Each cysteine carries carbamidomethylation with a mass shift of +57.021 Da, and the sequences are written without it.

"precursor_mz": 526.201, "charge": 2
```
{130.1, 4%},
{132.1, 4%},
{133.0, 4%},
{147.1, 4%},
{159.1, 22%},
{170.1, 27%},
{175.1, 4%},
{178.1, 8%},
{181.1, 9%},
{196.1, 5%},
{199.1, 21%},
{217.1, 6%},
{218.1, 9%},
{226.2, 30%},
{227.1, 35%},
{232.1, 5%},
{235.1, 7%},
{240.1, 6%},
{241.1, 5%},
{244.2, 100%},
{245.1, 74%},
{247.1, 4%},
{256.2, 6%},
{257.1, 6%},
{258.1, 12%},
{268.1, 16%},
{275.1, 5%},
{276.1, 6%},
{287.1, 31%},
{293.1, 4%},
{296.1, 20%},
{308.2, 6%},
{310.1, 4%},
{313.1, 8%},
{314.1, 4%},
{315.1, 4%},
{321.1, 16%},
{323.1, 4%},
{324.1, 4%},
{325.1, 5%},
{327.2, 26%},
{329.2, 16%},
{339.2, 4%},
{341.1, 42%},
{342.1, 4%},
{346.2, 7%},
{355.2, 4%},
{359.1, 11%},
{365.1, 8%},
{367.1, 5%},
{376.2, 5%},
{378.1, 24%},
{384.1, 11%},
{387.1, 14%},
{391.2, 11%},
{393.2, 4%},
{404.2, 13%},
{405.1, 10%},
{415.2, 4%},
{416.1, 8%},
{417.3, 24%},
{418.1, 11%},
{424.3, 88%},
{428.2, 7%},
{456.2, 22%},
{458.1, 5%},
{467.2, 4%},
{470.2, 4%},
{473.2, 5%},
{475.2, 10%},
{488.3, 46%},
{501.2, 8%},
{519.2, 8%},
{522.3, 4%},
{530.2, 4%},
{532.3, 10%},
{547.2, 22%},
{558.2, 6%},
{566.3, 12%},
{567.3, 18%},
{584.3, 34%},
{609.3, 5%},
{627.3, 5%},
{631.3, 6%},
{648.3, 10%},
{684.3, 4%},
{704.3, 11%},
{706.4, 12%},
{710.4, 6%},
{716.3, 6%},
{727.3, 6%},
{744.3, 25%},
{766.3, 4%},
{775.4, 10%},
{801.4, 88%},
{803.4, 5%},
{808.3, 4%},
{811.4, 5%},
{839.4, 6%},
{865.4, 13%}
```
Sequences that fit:
- WGCCPM[+15.9949]PK	98%
Monoisotopic mass: 1050.4085 Da; Intensity explained: 18%; Bond coverage: 5 of 7; Protein match: Granulin a (grna, A0A671X2L9); Location: 103-110; Species: Sparus aurata; Precursor neutral mass: 1050.387 Da; Residues whose order the peaks leave open: G2-C3, M6-P7
Fragment ions:
147.1  y1
391.2  y3
488.3  y4
648.3  y5
865.4  y7
404.2  b3
130.1  y1-NH3
631.3  y5-NH3
376.2  a3
226.2  b2-H2O or y2-H2O
244.2  y2 or b2

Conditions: Taxon: Sparus aurata. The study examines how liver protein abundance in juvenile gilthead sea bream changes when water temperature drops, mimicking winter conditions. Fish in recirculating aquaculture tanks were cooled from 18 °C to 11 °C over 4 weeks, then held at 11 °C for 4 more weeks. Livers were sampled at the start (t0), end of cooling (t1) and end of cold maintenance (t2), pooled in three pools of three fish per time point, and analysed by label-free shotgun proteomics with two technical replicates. Conditions of this sample: material: liver (pool of three fish); time: t2 (end of 4-week cold maintenance at 11 °C); medium: experimental feed formulation; setting: recirculating aquaculture system tanks; extract: urea/thiourea/CHAPS protein extract, filter-aided tryptic digest. Protein digestion was performed with trypsin. MS instrument: Q-Tof Ultima. Fragment tolerance: 0.5 m/z.